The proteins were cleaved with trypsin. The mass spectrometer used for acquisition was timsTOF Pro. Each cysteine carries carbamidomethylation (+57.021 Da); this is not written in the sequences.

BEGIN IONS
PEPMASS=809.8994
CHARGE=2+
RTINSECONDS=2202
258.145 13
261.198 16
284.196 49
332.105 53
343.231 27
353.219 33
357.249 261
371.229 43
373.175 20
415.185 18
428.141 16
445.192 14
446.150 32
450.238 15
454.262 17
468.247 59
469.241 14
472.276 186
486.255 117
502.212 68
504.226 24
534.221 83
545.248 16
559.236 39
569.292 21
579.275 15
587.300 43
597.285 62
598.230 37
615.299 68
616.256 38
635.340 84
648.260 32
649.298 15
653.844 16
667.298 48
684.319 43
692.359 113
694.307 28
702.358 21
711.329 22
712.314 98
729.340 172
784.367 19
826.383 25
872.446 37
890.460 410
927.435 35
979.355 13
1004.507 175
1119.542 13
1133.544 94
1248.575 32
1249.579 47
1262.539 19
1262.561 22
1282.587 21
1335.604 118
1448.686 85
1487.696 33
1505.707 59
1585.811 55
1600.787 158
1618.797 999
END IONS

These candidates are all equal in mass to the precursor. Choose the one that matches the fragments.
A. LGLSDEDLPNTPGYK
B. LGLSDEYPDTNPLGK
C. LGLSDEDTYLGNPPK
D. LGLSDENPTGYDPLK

Pick D, LGLSDENPTGYDPLK. b and y ions matched to peaks: 10 for A, 10 for B, 10 for C and 18 for D.

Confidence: 0.99
Labelled peaks:
| m/z | ion |
|---|---|
| 258.145 | GLS internal |
| 284.196 | b3+ |
| 343.231 | a4+ |
| 353.219 | b4-H2O+ |
| 357.249 | y3+ |
| 371.229 | b4+ |
| 445.192 | LSDE internal |
| 446.150 | SDEN internal |
| 454.262 | y4-H2O+ |
| 468.247 | b5-H2O+ |
| 472.276 | y4+ |
| 486.255 | b5+ |
| 534.221 | PTGYD internal |
| 587.300 | a6+ |
| 597.285 | b6-H2O+ |
| 615.299 | b6+ |
| 635.340 | y5+ |
| 692.359 | y6+ |
| 711.329 | b7-H2O+ |
| 712.314 | b7-NH3+ |
| 729.340 | b7+ |
| 872.446 | y8-H2O+ |
| 890.460 | y8+ |
| 927.435 | b9+ |
| 1004.507 | y9+ |
| 1133.544 | y10+ |
| 1248.575 | y11+ |
| 1249.579 | y11+ iso1 |
| 1262.561 | b12+ |
| 1335.604 | y12+ |
| 1448.686 | y13+ |
| 1487.696 | y14-H2O+ |
| 1505.707 | y14+ |
| 1618.797 | parent+ |